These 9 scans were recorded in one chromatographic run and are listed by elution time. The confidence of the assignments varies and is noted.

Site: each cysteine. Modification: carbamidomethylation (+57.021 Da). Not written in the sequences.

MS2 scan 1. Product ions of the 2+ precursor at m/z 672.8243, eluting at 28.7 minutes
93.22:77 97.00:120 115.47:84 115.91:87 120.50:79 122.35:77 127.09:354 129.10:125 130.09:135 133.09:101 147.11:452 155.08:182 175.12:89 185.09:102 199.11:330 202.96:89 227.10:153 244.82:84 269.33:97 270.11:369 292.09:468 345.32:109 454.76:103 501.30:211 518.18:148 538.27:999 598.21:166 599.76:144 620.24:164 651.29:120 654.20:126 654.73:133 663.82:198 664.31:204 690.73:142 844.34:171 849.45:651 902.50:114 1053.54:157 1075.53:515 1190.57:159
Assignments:
147.11 → y(1)
501.30 → y(5)
1075.53 → y(10)
538.27 → y(10)^2
1190.57 → y(11)
155.08 → b(2)
270.11 → b(3)
518.18 → b(5)
844.34 → b(8)
129.10 → y(1)-18
130.09 → y(1)-17
127.09 → a(2)
663.82 → prec-18^2
664.31 → prec-17^2
199.11 → int PT
Suggested sequence: GPDPEPTQPGTVK, carrying a sodium ion in place of a proton (+21.982 Da) at an undetermined site (confidence 40%)
Measured neutral mass: 1343.634 Da

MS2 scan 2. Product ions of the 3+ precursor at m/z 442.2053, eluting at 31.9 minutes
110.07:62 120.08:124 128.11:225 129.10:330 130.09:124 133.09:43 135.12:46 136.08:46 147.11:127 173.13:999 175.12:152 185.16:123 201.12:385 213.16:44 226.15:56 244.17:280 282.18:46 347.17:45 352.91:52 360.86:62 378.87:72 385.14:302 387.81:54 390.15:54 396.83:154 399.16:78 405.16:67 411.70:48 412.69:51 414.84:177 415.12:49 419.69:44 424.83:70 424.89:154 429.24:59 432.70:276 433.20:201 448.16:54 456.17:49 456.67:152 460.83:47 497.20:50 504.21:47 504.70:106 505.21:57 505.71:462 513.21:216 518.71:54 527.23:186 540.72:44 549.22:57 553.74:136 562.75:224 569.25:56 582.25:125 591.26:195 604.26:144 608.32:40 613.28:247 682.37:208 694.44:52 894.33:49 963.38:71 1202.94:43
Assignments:
147.11 → y(1)
244.17 → y(2)
429.24 → y(4)
399.16 → y(7)^2
456.67 → y(8)^2
513.21 → y(9)^2
562.75 → y(10)^2
613.28 → y(11)^2
201.12 → b(2)
129.10 → y(1)-18
130.09 → y(1)-17
226.15 → y(2)-18
390.15 → y(7)-18^2
894.33 → y(8)-18
448.16 → y(8)-17^2
504.21 → y(9)-18^2
504.70 → y(9)-17^2
553.74 → y(10)-18^2
604.26 → y(11)-18^2
282.18 → b(3)-18
173.13 → a(2)
185.16 → int VL-28
213.16 → int VL
Suggested sequence: VTVLDTNDNAPK plus a calcium ion in place of two protons (+37.947 Da), site not determined (confidence 90%)
Measured neutral mass: 1323.594 Da

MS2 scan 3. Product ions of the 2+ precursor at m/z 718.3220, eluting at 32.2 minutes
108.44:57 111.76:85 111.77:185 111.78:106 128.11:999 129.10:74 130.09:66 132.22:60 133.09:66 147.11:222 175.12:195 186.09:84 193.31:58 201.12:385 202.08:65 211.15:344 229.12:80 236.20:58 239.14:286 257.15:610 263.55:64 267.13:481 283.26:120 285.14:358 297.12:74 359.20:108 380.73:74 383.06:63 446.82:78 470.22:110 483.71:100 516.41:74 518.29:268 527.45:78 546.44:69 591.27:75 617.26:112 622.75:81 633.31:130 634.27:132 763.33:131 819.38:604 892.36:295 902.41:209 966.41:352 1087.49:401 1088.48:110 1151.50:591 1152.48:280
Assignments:
147.11 → y(1)
518.29 → y(5)
633.31 → y(6)
819.38 → y(8)
966.41 → y(9)
483.71 → y(9)^2
1151.50 → y(11)
285.14 → b(2)
470.22 → b(4)
617.26 → b(5)
129.10 → y(1)-18
130.09 → y(1)-17
1087.49 → y(11)-64
267.13 → b(2)-18
128.11 → a(1)
257.15 → a(2)
186.09 → int GQ
201.12 → int SI
202.08 → int NS
Suggested sequence: (+42.01)-LEGQM(+15.99)GEDGNSIK (confidence 65%)
Measured neutral mass: 1434.629 Da

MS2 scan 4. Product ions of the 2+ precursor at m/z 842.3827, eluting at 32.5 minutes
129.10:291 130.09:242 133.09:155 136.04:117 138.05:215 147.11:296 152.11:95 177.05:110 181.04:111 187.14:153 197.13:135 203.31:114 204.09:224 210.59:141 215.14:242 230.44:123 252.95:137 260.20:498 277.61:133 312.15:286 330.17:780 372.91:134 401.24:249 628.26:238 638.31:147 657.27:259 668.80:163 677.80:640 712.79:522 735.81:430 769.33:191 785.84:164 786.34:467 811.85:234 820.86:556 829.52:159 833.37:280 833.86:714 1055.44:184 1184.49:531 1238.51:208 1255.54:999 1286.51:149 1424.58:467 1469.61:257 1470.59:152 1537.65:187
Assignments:
147.11 → y(1)
260.20 → y(2)
1055.44 → y(8)
1184.49 → y(9)
1255.54 → y(10)
628.26 → y(10)^2
677.80 → y(11)^2
1469.61 → y(12)
785.84 → y(13)^2
215.14 → b(2)
330.17 → b(3)
1424.58 → b(12)
1537.65 → b(13)
129.10 → y(1)-18
130.09 → y(1)-17
1238.51 → y(10)-17
668.80 → y(11)-18^2
197.13 → b(2)-18
312.15 → b(3)-18
187.14 → a(2)
833.37 → prec-18^2
833.86 → prec-17^2
Suggested sequence: LTDVAEECQNNQLK plus a sodium ion in place of a proton (+21.982 Da), site not determined (confidence 90%)
Measured neutral mass: 1682.751 Da

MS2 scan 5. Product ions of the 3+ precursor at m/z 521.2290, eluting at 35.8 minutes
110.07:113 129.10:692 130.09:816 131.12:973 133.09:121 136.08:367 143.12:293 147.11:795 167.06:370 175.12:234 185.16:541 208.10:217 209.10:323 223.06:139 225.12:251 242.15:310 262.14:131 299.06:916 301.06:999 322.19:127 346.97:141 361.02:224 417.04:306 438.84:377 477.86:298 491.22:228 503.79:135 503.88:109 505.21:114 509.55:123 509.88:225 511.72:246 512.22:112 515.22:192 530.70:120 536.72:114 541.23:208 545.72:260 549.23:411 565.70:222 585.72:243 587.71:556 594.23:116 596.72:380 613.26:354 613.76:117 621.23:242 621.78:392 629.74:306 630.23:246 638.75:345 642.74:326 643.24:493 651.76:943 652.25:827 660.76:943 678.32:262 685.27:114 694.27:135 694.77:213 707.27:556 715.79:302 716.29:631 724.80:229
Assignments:
147.11 → y(1)
262.14 → y(2)
545.72 → y(8)^2
660.76 → y(10)^2
724.80 → y(11)^2
242.15 → b(2)
129.10 → y(1)-18
130.09 → y(1)-17
536.72 → y(8)-18^2
651.76 → y(10)-18^2
652.25 → y(10)-17^2
715.79 → y(11)-18^2
716.29 → y(11)-17^2
225.12 → b(2)-17
549.23 → int QEYQ
136.08 → immonium Y
Suggested sequence: LQTELEQEYQDK plus a calcium ion in place of two protons (+37.947 Da), site not determined (confidence 40%)
Measured neutral mass: 1560.665 Da

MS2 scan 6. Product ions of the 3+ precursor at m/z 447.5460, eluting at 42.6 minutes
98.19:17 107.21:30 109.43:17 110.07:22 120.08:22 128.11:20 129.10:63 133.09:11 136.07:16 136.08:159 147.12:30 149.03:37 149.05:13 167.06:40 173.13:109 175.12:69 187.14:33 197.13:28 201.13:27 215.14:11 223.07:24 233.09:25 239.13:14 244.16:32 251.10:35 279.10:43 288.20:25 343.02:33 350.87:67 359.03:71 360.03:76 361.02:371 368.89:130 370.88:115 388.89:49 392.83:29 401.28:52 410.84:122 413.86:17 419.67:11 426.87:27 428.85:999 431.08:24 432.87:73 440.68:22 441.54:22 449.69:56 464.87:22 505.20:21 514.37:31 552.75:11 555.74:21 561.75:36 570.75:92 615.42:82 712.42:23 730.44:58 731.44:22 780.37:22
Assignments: no assignments
Suggested sequence: unknown
Measured neutral mass: 1339.616 Da

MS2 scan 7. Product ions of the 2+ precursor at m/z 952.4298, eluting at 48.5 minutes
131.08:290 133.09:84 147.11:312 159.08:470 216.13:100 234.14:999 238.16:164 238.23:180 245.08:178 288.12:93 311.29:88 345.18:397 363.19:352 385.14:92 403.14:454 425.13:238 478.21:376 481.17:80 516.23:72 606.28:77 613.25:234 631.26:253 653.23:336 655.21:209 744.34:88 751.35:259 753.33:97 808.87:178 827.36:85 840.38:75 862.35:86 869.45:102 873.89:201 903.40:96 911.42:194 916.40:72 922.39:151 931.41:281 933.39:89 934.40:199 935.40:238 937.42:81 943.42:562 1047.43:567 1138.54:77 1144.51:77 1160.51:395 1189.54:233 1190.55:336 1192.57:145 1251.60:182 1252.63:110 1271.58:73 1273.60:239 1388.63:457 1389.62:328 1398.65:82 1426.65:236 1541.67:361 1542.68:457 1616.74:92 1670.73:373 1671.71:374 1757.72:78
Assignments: no assignments
Suggested sequence: no peptide assigned
Measured neutral mass: 1902.845 Da

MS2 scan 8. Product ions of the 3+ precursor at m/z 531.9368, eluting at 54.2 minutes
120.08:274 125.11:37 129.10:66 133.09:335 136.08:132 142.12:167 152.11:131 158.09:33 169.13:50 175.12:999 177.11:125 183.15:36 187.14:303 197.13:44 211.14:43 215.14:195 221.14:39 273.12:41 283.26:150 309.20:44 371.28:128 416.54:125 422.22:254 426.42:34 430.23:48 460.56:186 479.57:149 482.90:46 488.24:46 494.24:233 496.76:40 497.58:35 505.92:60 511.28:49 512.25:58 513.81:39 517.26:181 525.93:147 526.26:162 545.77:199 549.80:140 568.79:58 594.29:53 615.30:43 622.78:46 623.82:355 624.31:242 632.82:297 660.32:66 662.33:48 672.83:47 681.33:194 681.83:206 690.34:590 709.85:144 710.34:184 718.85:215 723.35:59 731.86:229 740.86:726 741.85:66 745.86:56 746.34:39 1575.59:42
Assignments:
175.12 → y(1)
512.25 → y(8)^2
568.79 → y(9)^2
632.82 → y(10)^2
422.22 → y(10)^3
690.34 → y(11)^2
460.56 → y(11)^3
740.86 → y(12)^2
494.24 → y(12)^3
215.14 → b(2)
158.09 → y(1)-17
623.82 → y(10)-18^2
624.31 → y(10)-17^2
681.33 → y(11)-18^2
681.83 → y(11)-17^2
731.86 → y(12)-18^2
197.13 → b(2)-18
187.14 → a(2)
525.93 → prec-18^3
526.26 → prec-17^3
183.15 → int LP-28
211.14 → int LP
Suggested sequence: LTDQLPLIIVCDR with a calcium ion in place of two protons (+37.947 Da); the site is not settled (confidence 90%)
Measured neutral mass: 1592.789 Da

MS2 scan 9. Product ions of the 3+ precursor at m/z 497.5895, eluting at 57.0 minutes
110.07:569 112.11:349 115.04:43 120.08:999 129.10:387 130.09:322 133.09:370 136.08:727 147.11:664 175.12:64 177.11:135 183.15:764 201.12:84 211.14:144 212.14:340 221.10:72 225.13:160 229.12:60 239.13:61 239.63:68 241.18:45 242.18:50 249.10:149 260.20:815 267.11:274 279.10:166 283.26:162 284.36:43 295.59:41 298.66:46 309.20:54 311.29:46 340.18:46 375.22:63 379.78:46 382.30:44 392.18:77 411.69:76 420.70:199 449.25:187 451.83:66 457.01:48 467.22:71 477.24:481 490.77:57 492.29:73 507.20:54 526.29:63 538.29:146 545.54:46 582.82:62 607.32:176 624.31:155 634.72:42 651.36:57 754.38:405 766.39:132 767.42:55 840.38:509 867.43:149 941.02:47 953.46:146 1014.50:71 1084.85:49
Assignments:
147.11 → y(1)
260.20 → y(2)
375.22 → y(3)
538.29 → y(4)
651.36 → y(5)
766.39 → y(6)
867.43 → y(7)
1014.50 → y(8)
211.14 → b(2)
340.18 → b(3)
477.24 → b(4)
239.13 → b(4)^2
624.31 → b(5)
840.38 → b(7)
420.70 → b(7)^2
953.46 → b(8)
129.10 → y(1)-18
130.09 → y(1)-17
242.18 → y(2)-18
411.69 → b(7)-18^2
183.15 → a(2)
449.25 → a(4)
201.12 → int DL-28
229.12 → int DL
249.10 → int EH-18
267.11 → int EH
279.10 → int YD
392.18 → int DLY
507.20 → int DLYD
110.07 → immonium H
120.08 → immonium F
136.08 → immonium Y
Suggested sequence: (+26.02)-ALEHFTDLYDIK (confidence 90%)
Calculated mass: 1489.7453 Da | Error: +0.9 ppm | Bonds covered: 10 of 11 | Measured neutral mass: 1489.747 Da | Stretches of unproven order: A1-L2

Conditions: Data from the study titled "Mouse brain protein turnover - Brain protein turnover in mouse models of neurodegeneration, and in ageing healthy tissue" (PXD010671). Sample organism: Mus musculus. Experimental condition: medium: heavy lysine (13C6-lysine) diet. Proteins were subjected to digestion with trypsin. Instrument used: Q Exactive. Fragmentation used: HCD.